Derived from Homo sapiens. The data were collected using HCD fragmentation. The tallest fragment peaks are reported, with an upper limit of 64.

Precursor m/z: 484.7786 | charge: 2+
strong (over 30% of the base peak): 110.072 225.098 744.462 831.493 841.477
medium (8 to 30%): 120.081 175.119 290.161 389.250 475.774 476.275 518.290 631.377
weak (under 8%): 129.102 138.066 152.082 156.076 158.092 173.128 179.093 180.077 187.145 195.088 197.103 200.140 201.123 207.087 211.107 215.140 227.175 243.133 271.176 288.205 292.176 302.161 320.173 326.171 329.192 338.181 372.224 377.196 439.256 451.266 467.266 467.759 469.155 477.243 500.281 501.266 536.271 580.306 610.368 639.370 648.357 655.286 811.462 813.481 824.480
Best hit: HSIIETLR, confident
Calculated monoisotopic mass: 967.5451 Da
Error: -2.5 ppm
Matched intensity: 72%
Bond coverage: 7 of 7
From protein: Heat shock protein HSP 90-alpha (HSP90AA1, P07900)
Taxon: Homo sapiens
Observed mass: 967.543 Da
Stretches of unproven order: none
Explained peaks: {"175.119": "y1", "288.205": "y2", "389.250": "y3", "518.290": "y4", "631.377": "y5", "744.462": "y6", "831.493": "y7", "225.098": "b2", "338.181": "b3", "451.266": "b4", "580.306": "b5", "158.092": "y1-17", "271.176": "y2-17", "372.224": "y3-17", "500.281": "y4-18", "501.266": "y4-17", "813.481": "y7-18", "207.087": "b2-18", "320.173": "b3-18", "197.103": "a2", "475.774": "parent-18^2+", "173.128": "internal SI-28", "187.145": "internal TL-28", "201.123": "internal SI", "215.140": "internal TL", "227.175": "internal II", "243.133": "internal IE", "110.072": "imm(H)"}